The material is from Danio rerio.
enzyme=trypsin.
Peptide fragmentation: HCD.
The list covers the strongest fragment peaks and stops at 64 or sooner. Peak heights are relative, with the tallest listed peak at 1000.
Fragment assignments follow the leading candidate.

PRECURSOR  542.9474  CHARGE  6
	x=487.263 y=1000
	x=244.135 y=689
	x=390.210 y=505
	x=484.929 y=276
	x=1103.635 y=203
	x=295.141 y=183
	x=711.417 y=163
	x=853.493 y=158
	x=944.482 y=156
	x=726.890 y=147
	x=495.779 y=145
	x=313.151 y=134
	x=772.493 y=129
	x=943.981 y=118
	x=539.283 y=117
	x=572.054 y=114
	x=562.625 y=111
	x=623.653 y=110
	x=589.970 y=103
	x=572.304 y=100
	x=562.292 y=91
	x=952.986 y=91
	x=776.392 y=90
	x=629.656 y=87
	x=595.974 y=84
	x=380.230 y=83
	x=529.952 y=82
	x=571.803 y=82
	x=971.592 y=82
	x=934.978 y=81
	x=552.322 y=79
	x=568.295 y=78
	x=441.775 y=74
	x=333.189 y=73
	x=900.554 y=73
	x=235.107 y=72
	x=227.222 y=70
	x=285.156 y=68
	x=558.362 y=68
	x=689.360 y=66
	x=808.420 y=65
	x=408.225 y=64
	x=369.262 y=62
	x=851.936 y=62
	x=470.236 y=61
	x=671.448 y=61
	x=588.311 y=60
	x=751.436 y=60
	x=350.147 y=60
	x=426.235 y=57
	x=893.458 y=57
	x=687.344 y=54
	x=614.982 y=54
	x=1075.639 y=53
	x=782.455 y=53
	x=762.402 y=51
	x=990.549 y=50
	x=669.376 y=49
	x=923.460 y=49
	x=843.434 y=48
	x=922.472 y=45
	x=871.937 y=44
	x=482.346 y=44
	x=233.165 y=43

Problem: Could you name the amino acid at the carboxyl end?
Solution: Arginine (R)

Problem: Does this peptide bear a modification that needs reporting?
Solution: No, none to report.

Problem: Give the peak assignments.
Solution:
* 333.189 = y3+
* 390.210 = y4+
* 487.263 = y5+
* 244.135 = y5++
* 588.311 = y6+
* 689.360 = y7+
* 776.392 = y8+
* 923.460 = y9+
* 369.262 = b3+
* 482.346 = b4+
* 711.417 = b6+
* 782.455 = b7+
* 853.493 = b8+
* 990.549 = b9+
* 495.779 = b9++
* 1103.635 = b10+
* 552.322 = b10++
* 669.376 = b12++
* 726.890 = b13++
* 484.929 = b13+++
* 808.420 = b14++
* 539.283 = b14+++
* 851.936 = b15++
* 568.295 = b15+++
* 952.986 = b17++
* 470.236 = y5-NH3+
* 233.165 = b4-NH3++
* 893.458 = b16-H2O++
* 943.981 = b17-H2O++
* 944.482 = b17-NH3++
* 1075.639 = a10+
* 235.107 = int. FS
* 313.151 = int. TPGG
* 350.147 = int. PHD
* 426.235 = int. PGGTL

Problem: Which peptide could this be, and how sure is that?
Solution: RVILNDAAHLPHDYSTTPGGTLFSTTPGGTR
Conf.: near certain, 99%